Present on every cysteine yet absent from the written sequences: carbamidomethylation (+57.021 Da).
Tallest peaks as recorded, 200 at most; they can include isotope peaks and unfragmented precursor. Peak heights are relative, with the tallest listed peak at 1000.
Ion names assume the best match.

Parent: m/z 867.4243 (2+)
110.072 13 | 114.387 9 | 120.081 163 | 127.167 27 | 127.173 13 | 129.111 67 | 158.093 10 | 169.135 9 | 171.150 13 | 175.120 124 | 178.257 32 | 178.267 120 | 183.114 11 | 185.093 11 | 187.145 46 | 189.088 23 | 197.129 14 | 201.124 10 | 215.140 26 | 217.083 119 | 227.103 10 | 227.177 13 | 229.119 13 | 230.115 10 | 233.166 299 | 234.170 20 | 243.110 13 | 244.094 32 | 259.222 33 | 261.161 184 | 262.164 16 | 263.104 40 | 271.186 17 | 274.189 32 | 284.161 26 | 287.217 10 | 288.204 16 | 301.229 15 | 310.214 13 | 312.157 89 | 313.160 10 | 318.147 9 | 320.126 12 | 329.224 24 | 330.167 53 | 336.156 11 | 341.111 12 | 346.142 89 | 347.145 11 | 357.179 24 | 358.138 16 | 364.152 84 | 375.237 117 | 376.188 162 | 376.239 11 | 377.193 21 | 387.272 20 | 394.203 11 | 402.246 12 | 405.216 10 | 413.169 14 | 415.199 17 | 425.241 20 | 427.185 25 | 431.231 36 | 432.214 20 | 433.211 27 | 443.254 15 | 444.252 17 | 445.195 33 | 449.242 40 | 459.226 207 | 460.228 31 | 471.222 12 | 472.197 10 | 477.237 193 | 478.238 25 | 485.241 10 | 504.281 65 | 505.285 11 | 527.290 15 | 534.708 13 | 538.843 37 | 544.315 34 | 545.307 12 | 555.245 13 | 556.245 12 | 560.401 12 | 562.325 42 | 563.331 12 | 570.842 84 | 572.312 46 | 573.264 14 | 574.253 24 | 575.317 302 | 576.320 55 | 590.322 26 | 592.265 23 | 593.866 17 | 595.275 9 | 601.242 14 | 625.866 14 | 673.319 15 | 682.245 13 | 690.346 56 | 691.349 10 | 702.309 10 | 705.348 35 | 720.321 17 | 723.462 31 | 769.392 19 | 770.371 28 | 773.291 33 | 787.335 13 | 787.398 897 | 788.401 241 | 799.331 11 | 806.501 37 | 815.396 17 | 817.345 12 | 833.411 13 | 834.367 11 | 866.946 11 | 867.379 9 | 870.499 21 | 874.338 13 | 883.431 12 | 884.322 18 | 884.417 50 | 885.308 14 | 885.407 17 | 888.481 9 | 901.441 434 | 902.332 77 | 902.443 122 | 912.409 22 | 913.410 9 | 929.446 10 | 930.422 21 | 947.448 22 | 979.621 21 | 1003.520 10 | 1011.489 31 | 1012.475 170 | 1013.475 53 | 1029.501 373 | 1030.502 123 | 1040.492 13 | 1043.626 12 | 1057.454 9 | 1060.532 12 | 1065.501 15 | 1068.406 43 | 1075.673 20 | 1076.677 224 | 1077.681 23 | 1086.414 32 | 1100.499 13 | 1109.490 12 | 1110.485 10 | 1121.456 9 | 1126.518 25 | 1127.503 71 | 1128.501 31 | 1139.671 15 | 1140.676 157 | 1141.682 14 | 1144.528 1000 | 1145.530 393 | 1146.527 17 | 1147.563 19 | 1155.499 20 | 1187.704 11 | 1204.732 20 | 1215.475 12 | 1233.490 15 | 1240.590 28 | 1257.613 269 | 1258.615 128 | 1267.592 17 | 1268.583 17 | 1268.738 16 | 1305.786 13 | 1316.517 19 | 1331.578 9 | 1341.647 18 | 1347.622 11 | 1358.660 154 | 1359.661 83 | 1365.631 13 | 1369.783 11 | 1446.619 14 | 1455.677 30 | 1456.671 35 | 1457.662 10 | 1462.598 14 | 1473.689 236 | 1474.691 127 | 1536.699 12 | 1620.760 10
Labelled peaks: 1144.528 is y10; 787.398 is y7; 901.441 is y8; 1145.530 is y10 iso1; 1029.501 is y9; 575.317 is y5; 233.166 is a2; 1257.613 is y11; 788.401 is y7 iso1; 1473.689 is y13; 459.226 is b4-H2O; 477.237 is b4; 261.161 is b2; 1012.475 is y9-NH3; 120.081 is immonium F; 376.188 is b3; 1358.660 is y12; 1258.615 is y11 iso1; 1474.691 is y13 iso1; 175.120 is y1; 1030.502 is y9 iso1; 902.443 is y8 iso1; 217.083 is int. DT; 375.237 is y3; 346.142 is int. FDT-H2O; 312.157 is int. DTI-H2O; 364.152 is int. FDT; 1359.661 is y12 iso1; 1127.503 is y10-NH3; 504.281 is y4; 690.346 is y6; 576.320 is y5 iso1; 1013.475 is y9-NH3 iso1; 330.167 is int. DTI; 884.417 is y8-NH3; 187.145 is int. TI-CO; 572.312 is b5-H2O; 562.325 is a5; 263.104 is int. FD; 449.242 is a4; 1456.671 is y13-NH3; 705.348 is b6; 445.195 is int. DTID; 244.094 is int. DQ; 274.189 is y2; 1011.489 is y9-H2O; 1128.501 is y10-NH3 iso1; 460.228 is b4-H2O iso1; 1455.677 is y13-H2O; 770.371 is y7-NH3; 1240.590 is y11-NH3; 590.322 is b5; 215.140 is int. TI; 478.238 is b4 iso1; 1126.518 is y10-H2O; 357.179 is int. IDQ; 189.088 is int. DT-CO; 947.448 is b8; 930.422 is b8-NH3; 377.193 is b3 iso1; 234.170 is a2 iso1; 769.392 is y7-H2O; 815.396 is b7-H2O; 1146.527 is y10 iso2; 262.164 is b2 iso1; 358.138 is int. DQN; 673.319 is y6-NH3; 197.129 is int. TI-H2O; 413.169 is int. PDAE; 243.110 is int. QN; 229.119 is int. ID; 833.411 is b7; 471.222 is int. IDQN; 883.431 is y8-H2O; 563.331 is a5 iso1; 183.114 is int. TV-H2O; 347.145 is int. FDT-H2O iso1; 376.239 is y3 iso1; 505.285 is y4 iso1; 394.203 is y7++; 1620.760 is y14; 313.160 is int. DTI-H2O iso1; 201.124 is int. TV; 929.446 is b8-H2O; 158.093 is y1-NH3; 691.349 is y6 iso1
Putative peptide: LFDTIDQNPDAETVR
Chance of being right: 0.99
Mods: none | Formula: C74H116N20O28 | Intensity explained: 77% | Bond coverage: 14 of 14 | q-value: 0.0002 | Protein match: Hypothetical conserved protein (RHE_PA00164, Q2K2P8) | Taxon: Rhizobium etli

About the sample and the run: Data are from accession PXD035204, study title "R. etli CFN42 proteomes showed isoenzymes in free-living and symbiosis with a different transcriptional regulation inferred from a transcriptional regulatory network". Species sampled: Rhizobium etli CFN 42. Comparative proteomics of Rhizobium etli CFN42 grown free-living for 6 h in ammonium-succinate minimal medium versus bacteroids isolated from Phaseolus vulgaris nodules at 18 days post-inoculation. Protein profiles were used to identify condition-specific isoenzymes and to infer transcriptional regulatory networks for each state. Recorded for this sample: strain: CFN42; material: bacteroids from root nodules; setting: symbiosis with Phaseolus vulgaris; time: 18 days post-inoculation. The proteins underwent trypsin digestion. The mass spectrometer used was LTQ, with HCD as the fragmentation method.